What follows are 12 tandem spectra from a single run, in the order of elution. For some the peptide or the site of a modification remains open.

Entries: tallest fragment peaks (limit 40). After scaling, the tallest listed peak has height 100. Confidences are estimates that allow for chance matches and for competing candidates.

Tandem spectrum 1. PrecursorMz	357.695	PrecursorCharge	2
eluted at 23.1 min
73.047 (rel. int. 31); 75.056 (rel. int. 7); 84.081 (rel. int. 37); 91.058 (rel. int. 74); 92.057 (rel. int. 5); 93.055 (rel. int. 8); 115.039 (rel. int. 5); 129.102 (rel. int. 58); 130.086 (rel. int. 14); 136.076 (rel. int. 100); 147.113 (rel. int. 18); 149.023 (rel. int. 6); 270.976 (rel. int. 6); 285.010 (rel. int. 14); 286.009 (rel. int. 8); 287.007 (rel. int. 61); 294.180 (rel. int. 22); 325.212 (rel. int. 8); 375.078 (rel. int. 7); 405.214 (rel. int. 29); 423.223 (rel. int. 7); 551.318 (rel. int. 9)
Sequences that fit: no reliable match
Neutral mass: 713.375 Da

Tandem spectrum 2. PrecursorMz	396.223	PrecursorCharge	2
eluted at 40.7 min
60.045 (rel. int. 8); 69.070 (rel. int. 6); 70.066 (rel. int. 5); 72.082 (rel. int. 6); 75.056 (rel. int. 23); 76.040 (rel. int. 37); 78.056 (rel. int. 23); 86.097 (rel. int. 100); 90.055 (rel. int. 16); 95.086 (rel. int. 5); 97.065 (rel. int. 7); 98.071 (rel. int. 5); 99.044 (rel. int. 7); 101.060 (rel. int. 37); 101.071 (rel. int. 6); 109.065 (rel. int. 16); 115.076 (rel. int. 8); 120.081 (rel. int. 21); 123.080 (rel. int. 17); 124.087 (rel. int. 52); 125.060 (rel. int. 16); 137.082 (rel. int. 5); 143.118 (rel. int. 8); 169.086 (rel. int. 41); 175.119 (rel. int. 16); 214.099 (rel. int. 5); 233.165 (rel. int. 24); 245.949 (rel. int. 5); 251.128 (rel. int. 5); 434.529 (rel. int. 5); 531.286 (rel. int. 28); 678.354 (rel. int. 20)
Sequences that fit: no peptide assigned
Neutral mass: 790.431 Da

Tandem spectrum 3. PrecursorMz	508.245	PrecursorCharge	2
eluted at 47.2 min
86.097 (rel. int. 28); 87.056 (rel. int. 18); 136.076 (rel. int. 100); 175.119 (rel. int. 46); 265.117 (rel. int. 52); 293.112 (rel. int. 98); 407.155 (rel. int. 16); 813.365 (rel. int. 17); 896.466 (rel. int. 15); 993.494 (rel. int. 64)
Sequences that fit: no peptide assigned
Neutral mass: 1014.475 Da

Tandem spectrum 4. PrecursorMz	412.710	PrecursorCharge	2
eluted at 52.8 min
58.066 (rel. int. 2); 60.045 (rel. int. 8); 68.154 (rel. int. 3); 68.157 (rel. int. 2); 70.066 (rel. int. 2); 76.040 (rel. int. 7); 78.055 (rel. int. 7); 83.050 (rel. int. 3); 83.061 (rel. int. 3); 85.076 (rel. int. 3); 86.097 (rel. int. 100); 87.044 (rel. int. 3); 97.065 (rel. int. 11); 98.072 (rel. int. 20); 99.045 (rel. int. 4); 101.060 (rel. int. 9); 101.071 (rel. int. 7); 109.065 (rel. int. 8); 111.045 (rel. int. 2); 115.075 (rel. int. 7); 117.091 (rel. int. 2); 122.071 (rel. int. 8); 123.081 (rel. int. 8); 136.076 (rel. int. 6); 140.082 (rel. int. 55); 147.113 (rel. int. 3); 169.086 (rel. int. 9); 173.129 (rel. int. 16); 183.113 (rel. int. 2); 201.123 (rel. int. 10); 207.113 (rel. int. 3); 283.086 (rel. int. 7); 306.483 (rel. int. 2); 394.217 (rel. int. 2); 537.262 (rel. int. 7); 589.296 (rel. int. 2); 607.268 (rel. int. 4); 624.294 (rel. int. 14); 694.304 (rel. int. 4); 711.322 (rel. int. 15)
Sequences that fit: none found
Neutral mass: 823.405 Da

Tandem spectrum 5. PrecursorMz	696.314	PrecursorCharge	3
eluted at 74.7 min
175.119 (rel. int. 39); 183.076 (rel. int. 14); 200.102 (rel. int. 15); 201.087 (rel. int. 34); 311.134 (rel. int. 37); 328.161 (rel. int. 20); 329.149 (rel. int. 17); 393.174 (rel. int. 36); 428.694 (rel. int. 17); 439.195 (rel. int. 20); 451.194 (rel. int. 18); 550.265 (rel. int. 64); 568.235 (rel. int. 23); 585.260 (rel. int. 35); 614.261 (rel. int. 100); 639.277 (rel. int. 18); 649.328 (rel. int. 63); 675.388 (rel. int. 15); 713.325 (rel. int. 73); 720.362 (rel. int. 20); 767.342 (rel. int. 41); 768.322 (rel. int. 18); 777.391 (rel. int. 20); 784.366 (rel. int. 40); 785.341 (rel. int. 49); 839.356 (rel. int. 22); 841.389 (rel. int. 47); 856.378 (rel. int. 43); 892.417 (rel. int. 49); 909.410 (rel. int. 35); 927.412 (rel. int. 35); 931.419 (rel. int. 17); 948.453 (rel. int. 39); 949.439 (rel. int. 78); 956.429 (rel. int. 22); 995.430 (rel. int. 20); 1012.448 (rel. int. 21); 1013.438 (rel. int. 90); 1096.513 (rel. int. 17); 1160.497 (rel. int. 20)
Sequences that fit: unidentified
Neutral mass: 2085.920 Da

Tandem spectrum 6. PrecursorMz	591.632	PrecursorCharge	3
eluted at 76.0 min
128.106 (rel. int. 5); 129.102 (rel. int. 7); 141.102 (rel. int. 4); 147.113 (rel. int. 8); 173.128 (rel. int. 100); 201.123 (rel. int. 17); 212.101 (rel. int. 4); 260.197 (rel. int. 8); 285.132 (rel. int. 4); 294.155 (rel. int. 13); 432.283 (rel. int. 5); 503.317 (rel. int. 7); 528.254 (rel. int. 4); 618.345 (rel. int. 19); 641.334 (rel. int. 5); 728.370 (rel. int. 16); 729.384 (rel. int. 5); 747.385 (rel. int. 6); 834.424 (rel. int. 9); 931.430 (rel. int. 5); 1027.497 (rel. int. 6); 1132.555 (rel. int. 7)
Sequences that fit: not identified
Neutral mass: 1771.874 Da

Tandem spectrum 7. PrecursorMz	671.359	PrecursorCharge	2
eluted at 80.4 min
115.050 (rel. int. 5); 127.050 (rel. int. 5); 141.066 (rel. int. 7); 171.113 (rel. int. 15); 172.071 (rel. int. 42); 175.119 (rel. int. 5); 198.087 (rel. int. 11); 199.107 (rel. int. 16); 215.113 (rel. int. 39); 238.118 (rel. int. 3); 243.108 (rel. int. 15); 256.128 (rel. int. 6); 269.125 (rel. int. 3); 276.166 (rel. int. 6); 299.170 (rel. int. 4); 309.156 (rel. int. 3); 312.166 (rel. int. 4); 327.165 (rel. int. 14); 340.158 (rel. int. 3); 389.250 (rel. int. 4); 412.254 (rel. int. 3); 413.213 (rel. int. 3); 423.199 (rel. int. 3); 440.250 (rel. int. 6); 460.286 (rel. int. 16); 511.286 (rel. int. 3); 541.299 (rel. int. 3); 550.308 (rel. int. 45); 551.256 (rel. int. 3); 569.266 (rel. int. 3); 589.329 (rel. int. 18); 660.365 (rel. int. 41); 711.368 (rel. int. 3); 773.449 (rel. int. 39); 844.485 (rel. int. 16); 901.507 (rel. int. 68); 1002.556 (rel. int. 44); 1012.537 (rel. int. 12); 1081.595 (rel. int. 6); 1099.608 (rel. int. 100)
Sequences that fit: unassigned
Neutral mass: 1340.703 Da

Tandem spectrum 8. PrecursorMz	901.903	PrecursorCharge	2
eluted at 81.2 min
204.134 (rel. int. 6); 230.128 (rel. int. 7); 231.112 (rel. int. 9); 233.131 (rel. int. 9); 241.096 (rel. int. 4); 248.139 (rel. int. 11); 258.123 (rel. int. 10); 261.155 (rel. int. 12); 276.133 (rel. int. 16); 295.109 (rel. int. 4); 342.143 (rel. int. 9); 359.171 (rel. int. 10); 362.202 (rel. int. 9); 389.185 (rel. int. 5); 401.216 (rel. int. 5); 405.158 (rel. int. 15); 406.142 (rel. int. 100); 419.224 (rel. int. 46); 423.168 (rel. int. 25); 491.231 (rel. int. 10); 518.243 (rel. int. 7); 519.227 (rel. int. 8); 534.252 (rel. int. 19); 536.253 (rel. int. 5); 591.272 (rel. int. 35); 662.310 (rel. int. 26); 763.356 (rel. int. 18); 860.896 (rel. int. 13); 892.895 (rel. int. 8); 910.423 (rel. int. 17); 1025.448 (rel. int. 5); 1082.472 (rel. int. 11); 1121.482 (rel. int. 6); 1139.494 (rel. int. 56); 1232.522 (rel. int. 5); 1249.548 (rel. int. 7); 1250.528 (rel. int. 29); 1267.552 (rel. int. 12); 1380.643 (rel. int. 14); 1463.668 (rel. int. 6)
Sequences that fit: not identified
Neutral mass: 1801.791 Da

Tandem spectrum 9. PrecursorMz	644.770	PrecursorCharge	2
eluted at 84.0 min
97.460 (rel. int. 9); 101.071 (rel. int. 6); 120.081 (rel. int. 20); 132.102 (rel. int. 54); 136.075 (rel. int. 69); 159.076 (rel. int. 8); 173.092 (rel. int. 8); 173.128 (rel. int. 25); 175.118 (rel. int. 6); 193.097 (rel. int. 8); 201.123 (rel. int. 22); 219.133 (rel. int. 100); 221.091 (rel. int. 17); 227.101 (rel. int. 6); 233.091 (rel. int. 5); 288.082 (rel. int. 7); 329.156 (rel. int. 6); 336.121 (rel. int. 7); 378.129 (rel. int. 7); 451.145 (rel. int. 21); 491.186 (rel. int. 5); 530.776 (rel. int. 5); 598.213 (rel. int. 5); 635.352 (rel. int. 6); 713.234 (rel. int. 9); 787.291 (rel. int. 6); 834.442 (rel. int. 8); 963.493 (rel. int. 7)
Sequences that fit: unknown
Neutral mass: 1287.525 Da

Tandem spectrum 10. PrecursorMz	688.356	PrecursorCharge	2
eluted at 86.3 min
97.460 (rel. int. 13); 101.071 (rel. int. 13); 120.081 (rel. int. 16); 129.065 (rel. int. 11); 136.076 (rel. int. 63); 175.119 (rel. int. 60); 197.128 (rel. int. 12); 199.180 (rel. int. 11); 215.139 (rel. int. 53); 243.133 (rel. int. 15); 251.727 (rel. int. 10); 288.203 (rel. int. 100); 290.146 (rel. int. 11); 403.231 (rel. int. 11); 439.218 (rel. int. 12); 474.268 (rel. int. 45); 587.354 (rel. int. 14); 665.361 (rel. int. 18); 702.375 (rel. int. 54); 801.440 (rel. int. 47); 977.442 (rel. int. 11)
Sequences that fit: unknown
Neutral mass: 1374.697 Da

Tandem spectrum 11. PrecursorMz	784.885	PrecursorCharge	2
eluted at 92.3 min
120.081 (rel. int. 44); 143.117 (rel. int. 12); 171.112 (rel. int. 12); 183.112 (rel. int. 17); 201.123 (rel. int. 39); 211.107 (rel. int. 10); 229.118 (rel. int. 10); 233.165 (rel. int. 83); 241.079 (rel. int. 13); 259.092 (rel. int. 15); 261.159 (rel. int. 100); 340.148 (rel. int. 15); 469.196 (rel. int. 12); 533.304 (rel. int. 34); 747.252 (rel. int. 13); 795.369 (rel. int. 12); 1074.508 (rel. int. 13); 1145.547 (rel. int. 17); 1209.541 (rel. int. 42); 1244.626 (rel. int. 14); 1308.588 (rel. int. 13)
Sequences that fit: none found
Neutral mass: 1567.755 Da

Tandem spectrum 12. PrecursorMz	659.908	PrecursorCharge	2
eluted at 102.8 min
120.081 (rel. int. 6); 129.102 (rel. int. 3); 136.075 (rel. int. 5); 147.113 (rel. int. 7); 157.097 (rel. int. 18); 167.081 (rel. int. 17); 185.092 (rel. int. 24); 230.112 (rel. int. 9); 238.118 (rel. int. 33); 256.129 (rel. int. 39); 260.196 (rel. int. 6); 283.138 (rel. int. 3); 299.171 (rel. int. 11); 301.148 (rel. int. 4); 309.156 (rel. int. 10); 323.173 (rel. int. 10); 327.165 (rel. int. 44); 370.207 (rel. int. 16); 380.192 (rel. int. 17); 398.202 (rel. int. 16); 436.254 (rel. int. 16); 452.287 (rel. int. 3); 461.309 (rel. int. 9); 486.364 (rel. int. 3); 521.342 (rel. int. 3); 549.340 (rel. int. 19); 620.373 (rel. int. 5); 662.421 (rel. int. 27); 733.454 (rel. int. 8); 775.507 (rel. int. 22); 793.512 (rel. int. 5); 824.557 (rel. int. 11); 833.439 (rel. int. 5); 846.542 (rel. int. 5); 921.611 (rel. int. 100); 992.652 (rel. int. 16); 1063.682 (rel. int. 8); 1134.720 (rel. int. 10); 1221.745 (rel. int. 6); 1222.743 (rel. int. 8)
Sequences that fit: none found
Neutral mass: 1317.801 Da

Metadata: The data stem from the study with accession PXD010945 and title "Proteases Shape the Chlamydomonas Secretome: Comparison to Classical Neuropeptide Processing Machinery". This one is from Chlamydomonas reinhardtii. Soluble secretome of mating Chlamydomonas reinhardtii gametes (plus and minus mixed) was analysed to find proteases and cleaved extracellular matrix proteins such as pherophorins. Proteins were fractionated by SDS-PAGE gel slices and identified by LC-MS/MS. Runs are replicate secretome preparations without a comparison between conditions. Conditions of this sample: material: soluble secretome of mating gametes; extract: SDS-PAGE gel slice, tryptic digest. Digested with trypsin. Measurements were performed with Orbitrap Fusion as the instrument.